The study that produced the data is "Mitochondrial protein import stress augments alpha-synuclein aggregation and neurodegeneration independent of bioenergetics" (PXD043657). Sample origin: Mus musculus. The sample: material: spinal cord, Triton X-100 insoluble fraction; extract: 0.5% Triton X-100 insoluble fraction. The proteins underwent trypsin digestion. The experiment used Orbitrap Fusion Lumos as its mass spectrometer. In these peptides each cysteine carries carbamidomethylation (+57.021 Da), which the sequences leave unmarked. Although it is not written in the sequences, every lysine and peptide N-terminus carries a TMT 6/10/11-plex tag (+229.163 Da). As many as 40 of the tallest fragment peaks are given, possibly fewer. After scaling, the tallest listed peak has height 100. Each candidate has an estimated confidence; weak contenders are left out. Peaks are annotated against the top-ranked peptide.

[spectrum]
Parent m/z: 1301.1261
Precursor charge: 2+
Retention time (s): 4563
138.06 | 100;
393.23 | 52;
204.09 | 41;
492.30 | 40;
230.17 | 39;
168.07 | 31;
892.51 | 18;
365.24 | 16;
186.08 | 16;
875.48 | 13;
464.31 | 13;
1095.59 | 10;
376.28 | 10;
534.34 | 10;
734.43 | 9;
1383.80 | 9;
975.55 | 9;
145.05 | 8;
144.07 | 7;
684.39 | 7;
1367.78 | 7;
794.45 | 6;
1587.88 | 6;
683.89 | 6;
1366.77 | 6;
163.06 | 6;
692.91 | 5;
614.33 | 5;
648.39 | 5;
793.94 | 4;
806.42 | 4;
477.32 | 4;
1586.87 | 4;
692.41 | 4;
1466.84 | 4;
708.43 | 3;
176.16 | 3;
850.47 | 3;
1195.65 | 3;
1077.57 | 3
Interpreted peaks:
  376.28 y1 +K
  477.32 y2 +T
  534.34 y3 +G
  648.39 y4 +N
  892.51 y6 +PF
  393.23 b1 +Y
  492.30 b2 +V
  850.47 b5 +PFN
  875.48 y6-NH3
  365.24 a1
  464.31 a2
  138.06 HexNAc fragment oxonium
  144.07 HexNAc fragment oxonium
  168.07 HexNAc-2H2O oxonium
  186.08 HexNAc-H2O oxonium
  204.09 HexNAc oxonium
  692.41 Y0 2+
  793.94 Y1 2+
  1383.80 Y0
  1586.87 Y1
  230.17 intact tag
  692.91 Y0 2+ isotope
  794.45 Y1 2+ isotope
  1587.88 Y1 isotope
Peptide candidates: {"YVPFN[+1216.4229]GTK selected as M+1": "probable, 90%"}
Explained intensity: 83% | Backbone bonds with an ion: 6 of 7 | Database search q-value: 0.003 | Source protein: Neurofascin (Nfasc, Q810U3) | Residues: 862-869 | Taxon: Mus musculus | Measured neutral mass: 2600.238 Da (M+1 peak) | Order taken from the database: P3-F4